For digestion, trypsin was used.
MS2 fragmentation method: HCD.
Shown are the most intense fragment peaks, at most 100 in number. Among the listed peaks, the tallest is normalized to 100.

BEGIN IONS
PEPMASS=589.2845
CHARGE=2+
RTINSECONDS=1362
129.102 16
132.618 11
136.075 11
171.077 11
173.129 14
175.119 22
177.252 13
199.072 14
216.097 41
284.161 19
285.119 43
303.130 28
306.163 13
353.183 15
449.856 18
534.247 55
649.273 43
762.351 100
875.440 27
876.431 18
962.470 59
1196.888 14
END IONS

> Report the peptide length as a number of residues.
The peptide has 10 residues.

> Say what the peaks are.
{"y1": 175.119, "y2": 306.163, "y4": 534.247, "y5": 649.273, "y6": 762.351, "y7": 875.440, "y8": 962.470, "b2": 216.097, "b3": 303.130, "b2-NH3": 199.072, "b3-H2O": 285.119}

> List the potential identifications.
TNSIIDNNMR
Confidence: very high, 99%

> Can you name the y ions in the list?
y1, y2, y4, y5, y6, y7 and y8.

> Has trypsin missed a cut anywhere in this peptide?
No.

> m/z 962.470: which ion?
For m/z 962.470, the assignment is y8: the last 8 residues (SIIDNNMR), charge 1+.

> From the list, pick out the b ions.
b2 and b3.